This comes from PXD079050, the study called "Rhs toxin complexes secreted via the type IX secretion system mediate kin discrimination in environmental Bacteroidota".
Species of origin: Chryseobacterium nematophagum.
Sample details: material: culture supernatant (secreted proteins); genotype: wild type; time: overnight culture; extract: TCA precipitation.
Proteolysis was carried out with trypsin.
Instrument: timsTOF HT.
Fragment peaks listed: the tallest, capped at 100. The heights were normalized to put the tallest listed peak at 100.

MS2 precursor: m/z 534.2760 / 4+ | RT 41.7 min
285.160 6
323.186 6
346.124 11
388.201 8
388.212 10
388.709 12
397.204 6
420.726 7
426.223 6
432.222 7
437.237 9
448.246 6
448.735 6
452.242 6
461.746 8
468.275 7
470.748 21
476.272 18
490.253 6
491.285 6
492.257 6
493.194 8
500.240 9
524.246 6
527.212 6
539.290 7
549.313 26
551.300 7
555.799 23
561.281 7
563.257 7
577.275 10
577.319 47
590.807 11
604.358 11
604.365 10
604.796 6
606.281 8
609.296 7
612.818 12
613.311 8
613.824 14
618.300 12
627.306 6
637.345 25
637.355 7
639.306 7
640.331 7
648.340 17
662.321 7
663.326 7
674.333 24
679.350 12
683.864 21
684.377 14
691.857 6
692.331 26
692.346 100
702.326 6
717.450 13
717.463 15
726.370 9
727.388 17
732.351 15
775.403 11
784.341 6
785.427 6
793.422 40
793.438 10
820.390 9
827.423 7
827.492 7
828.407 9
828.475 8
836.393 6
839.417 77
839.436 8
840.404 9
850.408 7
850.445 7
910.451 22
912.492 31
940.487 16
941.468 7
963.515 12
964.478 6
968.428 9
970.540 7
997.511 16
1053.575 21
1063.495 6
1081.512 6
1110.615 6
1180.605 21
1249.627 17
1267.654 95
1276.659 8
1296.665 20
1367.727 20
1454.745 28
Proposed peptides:
#1 HKPESTLFLGNAFDTEISK | 0.99
Molecular formula: C96H148N24O31; Calculated mass: 2133.0742 Da; Share of listed intensity explained: 42%; Bonds covered: 12 of 18; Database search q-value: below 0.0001; Source protein: GEVED domain-containing protein (D1632_15945, A0A3M7LAN5); Organism: Chryseobacterium nematophagum
Peak labels: y4 = 476.272, y5 +T = 577.319, y6 +D = 692.346, y7 +F = 839.417, y8 +A = 910.451, y10 +GN = 1081.512, y13 +LFL = 1454.745, b4 = 492.257, b7 +STL = 793.422, b8 +F = 940.487, b8²⁺ = 470.748, b9 +L = 1053.575, b10²⁺ +G = 555.799, b11²⁺ +N = 612.818, b12²⁺ +A = 648.340, b18³⁺ = 663.326, y6-H2O = 674.333, y10-H2O = 1063.495, b5-H2O = 561.281, b6-H2O = 662.321, b7-H2O = 775.403, b7-H2O²⁺ = 388.212, b8-H2O²⁺ = 461.746, a8 = 912.492, int(DTE) = 346.124, int(FLGN) = 432.222, int(FDTE) = 493.194